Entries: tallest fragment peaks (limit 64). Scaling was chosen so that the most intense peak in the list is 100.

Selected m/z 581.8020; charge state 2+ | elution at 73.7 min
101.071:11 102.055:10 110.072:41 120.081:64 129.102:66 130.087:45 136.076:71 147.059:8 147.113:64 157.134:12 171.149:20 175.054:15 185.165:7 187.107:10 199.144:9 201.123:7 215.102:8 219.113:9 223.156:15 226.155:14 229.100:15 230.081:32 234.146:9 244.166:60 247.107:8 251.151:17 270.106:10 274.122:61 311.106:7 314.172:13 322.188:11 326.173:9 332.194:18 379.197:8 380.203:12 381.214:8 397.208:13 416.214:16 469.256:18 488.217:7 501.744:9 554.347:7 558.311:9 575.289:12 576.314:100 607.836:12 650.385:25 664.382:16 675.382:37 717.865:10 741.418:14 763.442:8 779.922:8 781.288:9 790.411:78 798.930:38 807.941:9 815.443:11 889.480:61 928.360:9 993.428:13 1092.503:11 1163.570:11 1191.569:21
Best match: CAVVDVPFGGAK
Assignment confidence: firm
Competing matches: none in contention
Modifications: none
Calculated monoisotopic mass: 1161.5852 Da
Precursor error: +3.6 ppm
Share of listed intensity explained: 50%
Protein: Glutamate dehydrogenase 1, mitochondrial (Glud1, P26443)
Position in protein: 172-183
Observed mass: 1161.589 Da
Order taken from the database: C1-A2, P7-F8, G9-A11
Fragment annotation: y6 at 576.314 | y8 at 790.411 | y1-H2O at 129.102 | y1 at 147.113 | imm. F at 120.081 | b3 at 274.122 | y9 at 889.480 | y1-NH3 at 130.087 | y7 at 675.382 | VV-CO internal at 171.149 | y4 at 332.194 | b2 at 175.054 | VVD internal at 314.172 | VD-CO internal at 187.107 | VV internal at 199.144 | VD internal at 215.102 | a2 at 147.059 | y2-NH3 at 201.123 | b5 at 488.217

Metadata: The sample analysed here came from Mus musculus. Protease for the digest: trypsin. Which instrument and fragmentation? Q Exactive HF and HCD.